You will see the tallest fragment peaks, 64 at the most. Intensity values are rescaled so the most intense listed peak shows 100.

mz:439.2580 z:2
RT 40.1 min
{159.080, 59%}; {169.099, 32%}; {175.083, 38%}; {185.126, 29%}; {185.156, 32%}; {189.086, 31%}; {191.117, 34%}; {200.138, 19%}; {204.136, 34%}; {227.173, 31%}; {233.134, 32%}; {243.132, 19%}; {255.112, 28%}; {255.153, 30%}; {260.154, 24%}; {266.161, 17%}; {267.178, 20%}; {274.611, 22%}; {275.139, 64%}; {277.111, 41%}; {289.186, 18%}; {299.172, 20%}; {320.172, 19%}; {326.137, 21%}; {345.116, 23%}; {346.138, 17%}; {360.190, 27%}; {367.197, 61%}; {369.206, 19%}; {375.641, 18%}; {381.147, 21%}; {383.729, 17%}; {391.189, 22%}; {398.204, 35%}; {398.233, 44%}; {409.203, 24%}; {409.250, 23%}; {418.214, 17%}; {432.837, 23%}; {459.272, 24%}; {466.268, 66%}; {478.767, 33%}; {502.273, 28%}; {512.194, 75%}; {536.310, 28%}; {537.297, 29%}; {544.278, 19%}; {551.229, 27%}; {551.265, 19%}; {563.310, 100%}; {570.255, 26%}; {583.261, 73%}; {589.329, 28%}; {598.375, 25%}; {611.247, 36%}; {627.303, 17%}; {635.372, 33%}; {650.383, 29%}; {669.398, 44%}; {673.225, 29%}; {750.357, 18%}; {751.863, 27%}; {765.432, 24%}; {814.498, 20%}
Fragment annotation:
| m/z | ion |
|---|---|
| 200.138 | a2 |
| 204.136 | y2 |
| 367.197 | y3 |
| 466.268 | y4 |
| 537.297 | y5 |
| 650.383 | y6 |
Rank 1: INLAVYGK
ID confidence: 75%

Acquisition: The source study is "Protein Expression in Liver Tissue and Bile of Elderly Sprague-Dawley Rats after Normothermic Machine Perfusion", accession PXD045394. The origin of the sample is Rattus norvegicus. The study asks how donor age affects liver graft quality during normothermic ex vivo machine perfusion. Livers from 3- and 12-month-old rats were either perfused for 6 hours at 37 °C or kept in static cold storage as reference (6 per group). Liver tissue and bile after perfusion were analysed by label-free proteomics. Conditions of this sample: strain: Sprague-Dawley; material: liver tissue. The digestion used trypsin. Tandem mass spectra were obtained on impact II.